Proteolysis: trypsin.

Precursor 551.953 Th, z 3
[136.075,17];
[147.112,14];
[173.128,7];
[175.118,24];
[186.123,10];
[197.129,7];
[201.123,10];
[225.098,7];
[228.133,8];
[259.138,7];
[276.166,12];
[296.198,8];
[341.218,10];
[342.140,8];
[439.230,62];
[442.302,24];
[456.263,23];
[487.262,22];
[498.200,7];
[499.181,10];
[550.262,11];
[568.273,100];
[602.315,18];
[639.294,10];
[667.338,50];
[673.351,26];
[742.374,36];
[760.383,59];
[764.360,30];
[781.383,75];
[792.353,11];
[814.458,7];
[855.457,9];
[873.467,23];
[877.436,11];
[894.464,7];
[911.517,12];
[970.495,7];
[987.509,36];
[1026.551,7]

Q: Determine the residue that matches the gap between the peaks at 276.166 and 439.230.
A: Between the peaks lies a gap of 163.064, matching tyrosine (Y), for which the residue mass is 163.063.

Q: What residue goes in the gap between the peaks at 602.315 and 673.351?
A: A residue mass of 71.037, that of alanine (A), matches the observed gap of 71.036.

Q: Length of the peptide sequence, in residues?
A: Residues: 15.

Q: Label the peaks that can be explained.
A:
  175.118 y1+ +R
  276.166 y2+ +T
  439.230 y3+ +Y
  568.273 y4+ +E
  667.338 y5+ +V
  781.383 y6+ +N
  894.464 y7+ +L
  186.123 b2+ +KG
  602.315 b6+
  673.351 b7+ +A
  760.383 b8+ +S
  873.467 b9+ +L
  987.509 b10+ +N
  259.138 y2-NH3+
  550.262 y4-H2O+
  764.360 y6-NH3+
  877.436 y7-NH3+
  228.133 b5-H2O++
  742.374 b8-H2O+
  855.457 b9-H2O+
  173.128 internal LS-CO
  201.123 internal LS
  136.075 immonium Y

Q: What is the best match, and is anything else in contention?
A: {"KGLSSEASLNVEYTR": "confident"}